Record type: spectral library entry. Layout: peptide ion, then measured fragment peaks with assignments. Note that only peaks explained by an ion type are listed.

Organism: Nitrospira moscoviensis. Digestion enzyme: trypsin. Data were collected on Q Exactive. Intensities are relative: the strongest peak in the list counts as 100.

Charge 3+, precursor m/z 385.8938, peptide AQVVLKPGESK
| 129.1017 | 100 | (y1-18)
| 517.2587 | 74 | (y5)
| 86.0966 | 65 | (immonium L/I)
| 200.1020 | 42 | (b2)
| 171.1482 | 39 | (VV-28 internal)
| 84.0809 | 34 | (immonium K-17)
| 183.0756 | 31 | (b2-17)
| 234.1435 | 24 | (y2)
| 645.3529 | 19 | (y6)
| 199.1430 | 17 | (VV internal)
| 758.4356 | 16 | (y7)
| 147.1120 | 14 | (y1)
| 242.1848 | 12 | (LK internal)
| 284.1217 | 12 | (PGE internal)
| 499.2469 | 11 | (y5-18)
| 259.1328 | 11 | (y5^2)
| 371.1541 | 10 | (PGES internal)
| 420.2051 | 10 | (y4)
| 155.0803 | 9 | (PG internal)
| 226.1542 | 7 | (KP internal)
| 130.0855 | 7 | (y1-17)
| 299.1700 | 6 | (b3)
| 216.1331 | 5 | (y2-18)
| 429.2578 | 5 | (y8^2)
| 84.0444 | 5 | (immonium E-18)
| 534.3077 | 4 | (y10-17^2)
| 345.1746 | 4 | (y3-18)
| 627.3370 | 4 | (y6-18)
| 101.1074 | 4 | (immonium K)
| 379.7211 | 3 | (y7^2)
| 323.1809 | 3 | (y6^2)
| 363.1852 | 3 | (y3)
| 172.1071 | 3 | (a2)
| 412.2147 | 3 | (KPGE internal)
| 314.6655 | 3 | (y6-17^2)
| 127.0861 | 2 | (PG-28 internal)
Confidence: 99%

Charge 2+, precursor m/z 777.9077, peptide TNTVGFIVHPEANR
| 586.2952 | 100 | (y5)
| 216.0982 | 86 | (b2)
| 1139.5986 | 83 | (y10)
| 723.3536 | 58 | (y6)
| 822.4236 | 58 | (y7)
| 299.1359 | 57 | (b3-18)
| 317.1463 | 42 | (b3)
| 935.5056 | 39 | (y8)
| 360.1989 | 24 | (y3)
| 175.1197 | 20 | (y1)
| 110.0718 | 20 | (immonium H)
| 1082.5724 | 19 | (y9)
| 1238.6669 | 18 | (y11)
| 398.2064 | 12 | (b4-18)
| 569.2722 | 11 | (y5-17)
| 602.2950 | 9 | (b6-18)
| 318.1829 | 9 | (GFI internal)
| 173.1289 | 8 | (TV-28 internal)
| 120.0812 | 8 | (immonium F)
| 201.1248 | 8 | (TV internal)
| 417.2499 | 7 | (VGFI internal)
| 237.1355 | 7 | (VH internal)
| 199.0715 | 7 | (b2-17)
| 455.2260 | 6 | (b5-18)
| 205.0984 | 6 | (GF internal)
| 805.3918 | 6 | (y7-17)
| 198.0881 | 6 | (b2-18)
| 258.1460 | 5 | (TVG internal)
| 969.5170 | 5 | (b9)
| 289.1547 | 5 | (a3)
| 350.2198 | 4 | (IVH internal)
| 158.0914 | 4 | (y1-17)
| 473.2406 | 4 | (b5)
| 489.2371 | 4 | (y4)
Confidence: 99%

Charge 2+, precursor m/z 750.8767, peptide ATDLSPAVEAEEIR
| 1013.5200 | 100 | (y9)
| 288.1174 | 34 | (b3)
| 1100.5529 | 32 | (y10)
| 270.1071 | 31 | (b3-18)
| 746.3639 | 17 | (y6)
| 201.1225 | 14 | (LS internal)
| 617.3235 | 14 | (y5)
| 288.2016 | 13 | (y2)
| 169.0963 | 12 | (PA internal)
| 845.4332 | 12 | (y7)
| 155.0807 | 12 | (b2-18)
| 916.4658 | 11 | (y8)
| 316.1487 | 11 | (DLS internal)
| 175.1183 | 10 | (y1)
| 330.1292 | 8 | (EAE internal)
| 373.2076 | 8 | (a4)
| 229.1169 | 7 | (DL internal)
| 217.0813 | 7 | (TD internal)
| 173.0912 | 7 | (b2)
| 507.2649 | 7 | (y9^2)
| 488.2336 | 6 | (b5)
| 298.1381 | 6 | (DLS-18 internal)
| 145.0966 | 6 | (a2)
| 470.2227 | 5 | (b5-18)
| 417.2445 | 5 | (y3)
| 1213.6392 | 5 | (y11)
| 401.2060 | 5 | (b4)
| 397.2081 | 4 | (PAVE internal)
| 546.2845 | 4 | (y4)
| 256.1280 | 4 | (SPA internal)
| 268.1642 | 4 | (PAV internal)
| 141.1018 | 4 | (PA-28 internal)
| 312.1172 | 3 | (EAE-18 internal)
| 460.2378 | 3 | (a5)
| 443.2104 | 3 | (AEEI internal)
| 355.1955 | 3 | (SPAV internal)
| 468.2422 | 2 | (PAVEA internal)
| 199.0707 | 2 | (TD-18 internal)
| 185.0915 | 2 | (SP internal)
| 417.1945 | 2 | (TDLS internal)
| 260.1233 | 2 | (a3)
| 597.2847 | 2 | (PAVEAE internal)
| 728.3531 | 2 | (y6-18)
Confidence: 99%